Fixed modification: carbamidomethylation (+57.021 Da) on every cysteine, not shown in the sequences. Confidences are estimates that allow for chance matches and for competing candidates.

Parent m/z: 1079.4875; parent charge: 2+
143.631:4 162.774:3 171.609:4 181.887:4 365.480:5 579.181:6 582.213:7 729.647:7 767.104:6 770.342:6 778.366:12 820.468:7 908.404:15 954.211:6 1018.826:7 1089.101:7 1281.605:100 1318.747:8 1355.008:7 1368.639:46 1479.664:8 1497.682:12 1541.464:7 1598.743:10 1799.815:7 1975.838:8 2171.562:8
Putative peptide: MLNSNTESPYLMWNNSTR
How sure: 90%
Formula: C91H140N26O31S2; Calculated mass: 2156.9619 Da; Error: -0.7 ppm; Protein: DnaJ heat shock protein family (Hsp40) member C13 (Dnajc13, D4AFX7); Position in protein: 1637-1654; Species: Mus musculus; Measured neutral mass: 2156.960 Da
Ions assigned:
143.631 4 ?
162.774 3 ?
171.609 4 ?
181.887 4 ?
365.480 5 ?
579.181 6 ?
582.213 7 ?
729.647 7 ?
767.104 6 ?
770.342 6 ?
778.366 12 ?
820.468 7 ?
908.404 15 y7
954.211 6 ?
1018.826 7 ?
1089.101 7 ?
1281.605 100 y10
1318.747 8 ?
1355.008 7 ?
1368.639 46 y11
1479.664 8 y12-H2O
1497.682 12 y12
1541.464 7 ?
1598.743 10 y13
1799.815 7 y15
1975.838 8 ?
2171.562 8 ?

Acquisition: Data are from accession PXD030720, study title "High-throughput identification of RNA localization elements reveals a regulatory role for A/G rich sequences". Taxon: Mus musculus. Sample details: material: RNA pull-down eluate from differentiated neuronal cell lysate; extract: desthiobiotinylated RNA affinity purification. Cleavage enzyme: trypsin. The instrument used was Q Exactive HF. Where isotope peaks gave a fragment's charge, it was converted to its singly charged m/z.